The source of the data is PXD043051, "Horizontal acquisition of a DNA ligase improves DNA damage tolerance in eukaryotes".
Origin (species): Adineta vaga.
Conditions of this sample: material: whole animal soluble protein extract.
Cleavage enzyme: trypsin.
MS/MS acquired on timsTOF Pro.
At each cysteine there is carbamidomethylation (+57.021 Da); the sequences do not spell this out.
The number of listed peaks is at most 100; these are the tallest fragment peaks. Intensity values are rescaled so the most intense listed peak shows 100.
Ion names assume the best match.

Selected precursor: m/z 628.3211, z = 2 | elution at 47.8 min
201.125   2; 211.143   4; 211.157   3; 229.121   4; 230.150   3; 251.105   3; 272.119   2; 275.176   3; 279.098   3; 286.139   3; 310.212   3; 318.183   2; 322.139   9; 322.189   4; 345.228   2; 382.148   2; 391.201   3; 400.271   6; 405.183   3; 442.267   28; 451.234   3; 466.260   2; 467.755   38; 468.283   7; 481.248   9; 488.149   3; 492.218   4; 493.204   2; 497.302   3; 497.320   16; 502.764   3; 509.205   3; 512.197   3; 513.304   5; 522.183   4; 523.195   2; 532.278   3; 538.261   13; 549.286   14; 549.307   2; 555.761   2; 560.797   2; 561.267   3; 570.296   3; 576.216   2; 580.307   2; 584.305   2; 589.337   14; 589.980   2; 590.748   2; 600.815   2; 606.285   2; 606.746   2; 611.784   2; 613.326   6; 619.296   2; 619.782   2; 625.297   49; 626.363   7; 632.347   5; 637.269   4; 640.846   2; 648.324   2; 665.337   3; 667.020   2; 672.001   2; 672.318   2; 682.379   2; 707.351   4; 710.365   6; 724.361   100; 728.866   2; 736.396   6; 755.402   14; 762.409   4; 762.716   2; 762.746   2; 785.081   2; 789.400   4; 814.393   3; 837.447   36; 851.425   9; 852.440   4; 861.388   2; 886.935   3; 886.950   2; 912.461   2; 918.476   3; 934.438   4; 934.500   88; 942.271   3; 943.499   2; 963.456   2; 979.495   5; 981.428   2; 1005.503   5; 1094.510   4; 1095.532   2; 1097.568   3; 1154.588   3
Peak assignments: 322.189 -> y2 +FR; 451.234 -> y3 +E; 538.261 -> y4 +S; 625.297 -> y5 +S; 724.361 -> y6 +V; 837.447 -> y7 +I; 934.500 -> y8 +P; 467.755 -> y8^2; 1097.568 -> y9 +Y; 549.286 -> y9^2; 1154.588 -> y10 +G; 322.139 -> b3 +TGY; 532.278 -> b5 +PI; 934.438 -> b9; 613.326 -> b6-18; 211.143 -> internal PI; 310.212 -> internal PIV
Peptide: TGYPIVSSEFR (0.99)
Monoisotopic mass: 1254.6245 Da
Precursor mass error: +2.5 ppm
Share of listed intensity explained: 54%
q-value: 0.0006
Probably co-isolated: DLGVDIKPHQEYLSYEEPPKR/4 at m/z 629.07, with 229.121 -> b2; 286.139 -> b3; 497.320 -> y4; 626.363 -> y5; 755.402 -> y6; 918.476 -> y7; 1005.503 -> y8